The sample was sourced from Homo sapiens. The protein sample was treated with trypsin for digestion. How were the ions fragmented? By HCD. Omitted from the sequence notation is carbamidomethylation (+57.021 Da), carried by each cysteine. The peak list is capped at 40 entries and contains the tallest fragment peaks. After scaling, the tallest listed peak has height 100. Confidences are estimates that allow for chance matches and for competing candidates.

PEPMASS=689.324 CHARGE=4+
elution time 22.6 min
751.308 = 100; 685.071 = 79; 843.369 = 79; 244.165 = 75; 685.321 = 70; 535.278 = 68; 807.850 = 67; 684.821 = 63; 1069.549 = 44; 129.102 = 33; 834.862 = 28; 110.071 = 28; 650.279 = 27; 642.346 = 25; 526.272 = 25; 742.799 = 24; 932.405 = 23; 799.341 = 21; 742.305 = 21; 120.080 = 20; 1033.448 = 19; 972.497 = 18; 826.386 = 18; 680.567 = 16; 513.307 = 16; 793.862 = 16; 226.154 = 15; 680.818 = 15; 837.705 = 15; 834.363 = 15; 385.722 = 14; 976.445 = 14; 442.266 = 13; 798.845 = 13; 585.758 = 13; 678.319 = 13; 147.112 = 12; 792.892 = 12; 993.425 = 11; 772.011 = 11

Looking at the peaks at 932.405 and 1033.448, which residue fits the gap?
The interval measures 101.043 and matches threonine (T), residue mass 101.048.

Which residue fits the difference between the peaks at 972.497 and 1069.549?
The two peaks differ by 97.052; this matches proline (P), residue mass 97.053.

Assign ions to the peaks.
immonium H = 110.071, y(1)-H2O = 129.102, y(1) = 147.112, y(2)-H2O = 226.154, y(2) = 244.165, y(7)^2+ = 385.722, y(4) = 442.266, y(10)-H2O^2+ = 526.272, y(10)^2+ = 535.278, b(11)^2+ = 585.758, y(6) = 642.346, b(12)^2+ = 650.279, prec-H2O^4+ = 684.821, prec-NH3^4+ = 685.071, prec-NH3^4+ M+1 = 685.321, b(14)-H2O^2+ = 742.305, b(14)-NH3^2+ = 742.799, b(14)^2+ = 751.308, y(15)^2+ = 792.892, b(15)-H2O^2+ = 798.845, b(15)-NH3^2+ = 799.341, b(15)^2+ = 807.850, b(16)-H2O^2+ = 834.363, b(16)-NH3^2+ = 834.862, b(24)^3+ = 837.705, b(16)^2+ = 843.369, b(9) = 932.405, y(9) = 972.497, b(10) = 1033.448, y(10) = 1069.549

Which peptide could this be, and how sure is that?
QRGSETGSETHESDLAPSDKEAPTPK
Match confidence: 0.99